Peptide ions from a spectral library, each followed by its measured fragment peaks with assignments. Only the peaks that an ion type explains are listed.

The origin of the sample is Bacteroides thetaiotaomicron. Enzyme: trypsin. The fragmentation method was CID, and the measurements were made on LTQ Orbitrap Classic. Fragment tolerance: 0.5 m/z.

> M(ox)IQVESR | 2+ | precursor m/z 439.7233
* 175.22 Th / 2 [y1]
* 233.17 Th / 33 [a2]
* 261.14 Th / 26 [b2]
* 262.21 Th / 27 [y2]
* 371.31 Th / 3 [b3-H2O]
* 389.21 Th / 19 [b3]
* 390.26 Th / 2 [b3 13C]
* 391.29 Th / 26 [y3]
* 392.32 Th / 2 [y3 13C]
* 430.75 Th / 10 [precursor-H2O++]
* 488.21 Th / 11 [b4]
* 490.27 Th / 40 [y4]
* 491.33 Th / 5 [y4 13C]
* 600.41 Th / 10 [y5-H2O or b5-NH3]
* 617.28 Th / 10 [b5]
* 618.43 Th / 100 [y5]
* 619.49 Th / 16 [y5 13C]
* 731.51 Th / 4 [y6]
Probability: 99%